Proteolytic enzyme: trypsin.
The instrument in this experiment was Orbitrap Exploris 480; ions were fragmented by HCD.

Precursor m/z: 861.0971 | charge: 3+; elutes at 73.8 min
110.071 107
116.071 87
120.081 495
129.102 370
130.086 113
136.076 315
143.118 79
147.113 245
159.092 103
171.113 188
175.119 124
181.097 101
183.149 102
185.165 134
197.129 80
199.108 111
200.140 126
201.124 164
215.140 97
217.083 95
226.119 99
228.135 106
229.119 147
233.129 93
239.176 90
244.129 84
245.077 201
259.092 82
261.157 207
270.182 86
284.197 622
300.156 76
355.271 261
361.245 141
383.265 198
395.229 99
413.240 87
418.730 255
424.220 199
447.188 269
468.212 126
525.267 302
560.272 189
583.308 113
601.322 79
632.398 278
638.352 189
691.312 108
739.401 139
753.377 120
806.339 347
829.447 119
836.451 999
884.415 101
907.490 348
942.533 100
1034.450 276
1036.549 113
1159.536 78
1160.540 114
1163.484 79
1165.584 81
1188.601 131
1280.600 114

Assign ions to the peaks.
y1 = 147.11, y2 = 261.16, y3 = 424.22, y4 = 525.27, y5 = 638.35, y6 = 739.40, y7 = 836.45, y7(2+) = 418.73, y8 = 907.49, y10 = 1165.58, y11 = 1280.60, b2 = 171.11, b3 = 284.20, b4 = 383.27, b8 = 829.45, b9 = 942.53, b11 = 1188.60, y1-H2O = 129.10, y1-NH3 = 130.09, y2-NH3 = 244.13, a2 = 143.12, a4 = 355.27, int PT-H2O = 181.10, int VP = 197.13, int PT = 199.11, int DL-CO = 201.12, int TL = 215.14, int DE-CO = 217.08, int DL = 229.12, int DE = 245.08, int EE = 259.09, int GLV = 270.18, int GEI = 300.16, int PTLT = 413.24, int PYGE = 447.19, int PYGEI = 560.27, int PYGEIM = 691.31, imm(Y) = 136.08

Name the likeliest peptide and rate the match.
LGLVPYGEIMDLDEEAPTLTYNK 99%

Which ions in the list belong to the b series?
b2, b3, b4, b8, b9 and b11.

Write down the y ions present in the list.
y1, y2, y3, y4, y5, y6, y7, y8, y10 and y11.

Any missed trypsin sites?
Zero.